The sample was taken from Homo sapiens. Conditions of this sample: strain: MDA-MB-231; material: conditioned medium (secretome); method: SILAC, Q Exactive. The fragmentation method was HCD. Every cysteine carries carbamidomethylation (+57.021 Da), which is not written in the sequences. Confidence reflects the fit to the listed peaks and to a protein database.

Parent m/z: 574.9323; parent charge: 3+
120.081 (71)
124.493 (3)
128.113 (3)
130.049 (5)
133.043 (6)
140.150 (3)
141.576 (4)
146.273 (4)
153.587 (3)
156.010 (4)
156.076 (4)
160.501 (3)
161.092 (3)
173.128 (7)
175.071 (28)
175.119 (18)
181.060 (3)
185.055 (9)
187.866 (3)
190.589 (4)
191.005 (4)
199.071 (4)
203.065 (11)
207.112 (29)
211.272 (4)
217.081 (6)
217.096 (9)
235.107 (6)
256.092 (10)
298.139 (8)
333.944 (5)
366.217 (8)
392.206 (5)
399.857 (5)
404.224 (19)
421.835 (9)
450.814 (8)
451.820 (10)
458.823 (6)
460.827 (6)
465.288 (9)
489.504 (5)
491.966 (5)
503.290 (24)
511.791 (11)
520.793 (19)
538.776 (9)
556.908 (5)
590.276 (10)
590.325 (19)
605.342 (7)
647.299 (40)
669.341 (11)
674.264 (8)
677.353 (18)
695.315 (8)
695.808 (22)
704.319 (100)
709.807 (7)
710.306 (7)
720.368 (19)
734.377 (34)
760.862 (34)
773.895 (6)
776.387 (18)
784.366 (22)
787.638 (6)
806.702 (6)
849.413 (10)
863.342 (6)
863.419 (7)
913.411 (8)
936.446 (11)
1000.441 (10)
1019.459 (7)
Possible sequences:
#1 DSLNNRCEGSSVQTR [confident, 99%]
Molecular formula: C65H111N25O28S
Theoretical neutral mass: 1721.7751 Da
Error: -0.0 ppm
From protein: Thrombospondin-1 (THBS1, P07996)
Residues: 407-421
Organism: Homo sapiens
Measured neutral mass: 1721.775 Da
Order taken from the database: D1-S2, R6-C7, Q13-T14
Labelled peaks:
y1: 175.119
y3: 404.224
y4: 503.290
y5: 590.325
y6: 677.353
y7: 734.377
y8: 863.419
y10^2+: 590.276
y11^2+: 647.299
y12^2+: 704.319
y13^2+: 760.862
b2: 203.065
y12-H2O^2+: 695.315
y12-NH3^2+: 695.808
b2-H2O: 185.055
b3-H2O: 298.139
a2: 175.071
imm(C(cam)): 133.043